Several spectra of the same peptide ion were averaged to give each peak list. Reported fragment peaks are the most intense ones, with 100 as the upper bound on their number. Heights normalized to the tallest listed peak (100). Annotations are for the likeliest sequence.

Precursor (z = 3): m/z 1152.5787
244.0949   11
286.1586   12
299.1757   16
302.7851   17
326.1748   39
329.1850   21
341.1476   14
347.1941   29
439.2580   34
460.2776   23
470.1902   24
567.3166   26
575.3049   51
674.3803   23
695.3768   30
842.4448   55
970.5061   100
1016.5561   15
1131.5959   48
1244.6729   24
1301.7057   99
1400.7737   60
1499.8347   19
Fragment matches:
m/z 347.1941: y3 +EAK
m/z 460.2776: y4 +I
m/z 575.3049: y5 +D
m/z 674.3803: y6 +V
m/z 1016.5561: y9 +QTL
m/z 1131.5959: y10 +D
m/z 1244.6729: y11 +I
m/z 1301.7057: y12 +G
m/z 1400.7737: y13 +V
m/z 1499.8347: y14 +V
m/z 326.1748: b3 +DPL
m/z 439.2580: b4 +L
m/z 567.3166: b5 +Q
m/z 695.3768: b6 +Q
m/z 842.4448: b7 +F
m/z 970.5061: b8 +Q
m/z 329.1850: y3-H2O
m/z 244.0949: int DQ
m/z 286.1586: int WV
m/z 470.1902: int QPEN(deam)
Ranking:
- DPLLQQFQPEN(deam)ETSAAWVVGIDQTLVDIEAK (99%)
Theoretical neutral mass: 3454.7144 Da | Matched intensity: 94% | Backbone bonds with an ion: 16 of 30 | Protein: Guanosine-inosine kinase (gsk, P0AEW6) | Protein positions: 19-49

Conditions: The sample derives from Escherichia coli. Peptides were fragmented with HCD.